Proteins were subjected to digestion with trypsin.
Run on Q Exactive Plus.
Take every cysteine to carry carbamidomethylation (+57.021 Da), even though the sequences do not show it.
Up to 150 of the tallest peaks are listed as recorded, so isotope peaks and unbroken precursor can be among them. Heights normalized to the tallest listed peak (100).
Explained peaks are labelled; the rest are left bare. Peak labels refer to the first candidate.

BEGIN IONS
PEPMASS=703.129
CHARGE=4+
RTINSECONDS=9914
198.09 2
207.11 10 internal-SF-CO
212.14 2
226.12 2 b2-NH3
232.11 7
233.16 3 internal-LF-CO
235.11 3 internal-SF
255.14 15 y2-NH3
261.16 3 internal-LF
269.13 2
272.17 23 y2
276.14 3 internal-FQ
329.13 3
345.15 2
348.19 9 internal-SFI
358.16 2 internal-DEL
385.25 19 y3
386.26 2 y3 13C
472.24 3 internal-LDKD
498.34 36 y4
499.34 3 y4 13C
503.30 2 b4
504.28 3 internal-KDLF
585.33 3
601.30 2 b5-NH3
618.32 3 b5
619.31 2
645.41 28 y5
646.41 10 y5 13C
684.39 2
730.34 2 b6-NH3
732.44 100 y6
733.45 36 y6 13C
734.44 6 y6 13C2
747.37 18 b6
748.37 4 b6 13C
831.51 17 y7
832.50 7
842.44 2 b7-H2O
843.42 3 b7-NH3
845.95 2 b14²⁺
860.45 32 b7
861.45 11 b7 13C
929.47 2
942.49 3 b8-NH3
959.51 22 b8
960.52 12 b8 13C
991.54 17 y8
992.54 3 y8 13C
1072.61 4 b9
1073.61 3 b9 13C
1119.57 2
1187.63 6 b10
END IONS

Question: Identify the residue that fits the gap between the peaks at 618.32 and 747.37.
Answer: That is a gap of 129.05, so it matches glutamate (E) (residue mass 129.04).

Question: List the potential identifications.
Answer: KNLFDELVLDKDLFQCVSFIIPR (prob. 0.99)